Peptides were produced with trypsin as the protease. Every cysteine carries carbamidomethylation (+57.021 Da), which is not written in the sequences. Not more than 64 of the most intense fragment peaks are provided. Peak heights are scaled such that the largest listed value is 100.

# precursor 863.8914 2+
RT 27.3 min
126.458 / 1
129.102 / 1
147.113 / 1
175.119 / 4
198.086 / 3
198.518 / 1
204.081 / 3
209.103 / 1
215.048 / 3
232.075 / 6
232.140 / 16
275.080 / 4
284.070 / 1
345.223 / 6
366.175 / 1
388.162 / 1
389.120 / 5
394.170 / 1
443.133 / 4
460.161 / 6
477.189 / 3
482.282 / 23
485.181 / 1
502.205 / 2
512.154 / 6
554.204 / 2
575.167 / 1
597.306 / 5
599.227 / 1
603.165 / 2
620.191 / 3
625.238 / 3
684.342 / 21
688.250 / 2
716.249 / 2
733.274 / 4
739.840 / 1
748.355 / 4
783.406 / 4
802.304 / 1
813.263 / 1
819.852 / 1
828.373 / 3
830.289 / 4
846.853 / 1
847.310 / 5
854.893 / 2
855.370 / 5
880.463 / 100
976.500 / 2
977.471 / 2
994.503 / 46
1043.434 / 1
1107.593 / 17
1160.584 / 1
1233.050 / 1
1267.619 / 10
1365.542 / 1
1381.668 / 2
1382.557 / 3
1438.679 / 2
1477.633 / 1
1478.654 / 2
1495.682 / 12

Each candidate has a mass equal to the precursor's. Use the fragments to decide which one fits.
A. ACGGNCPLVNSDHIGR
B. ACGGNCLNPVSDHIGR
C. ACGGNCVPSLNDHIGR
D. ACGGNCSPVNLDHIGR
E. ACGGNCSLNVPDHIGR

B, ACGGNCLNPVSDHIGR.

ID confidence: confident, 99%
Peaks accounted for: 175.119 is y1, 204.081 is a2, 232.075 is b2, 232.140 is y2, 275.080 is internal NC, 345.223 is y3, 366.175 is internal DHI, 388.162 is internal NCL, 389.120 is internal CGGN, 443.133 is b5-NH3, 460.161 is b5, 482.282 is y4, 502.205 is internal NCLN, 597.306 is y5, 603.165 is b6-NH3, 620.191 is b6, 684.342 is y6, 716.249 is b7-NH3, 733.274 is b7, 739.840 is y14-NH3++, 748.355 is y14++, 783.406 is y7, 819.852 is y15-NH3++, 828.373 is y15++, 830.289 is b8-NH3, 847.310 is b8, 854.893 is precursor-H2O++, 855.370 is precursor-NH3++, 880.463 is y8, 976.500 is y9-H2O, 977.471 is y9-NH3, 994.503 is y9, 1043.434 is b10, 1107.593 is y10, 1267.619 is y11, 1365.542 is b13-NH3, 1381.668 is y12, 1382.557 is b13, 1438.679 is y13, 1477.633 is b14-H2O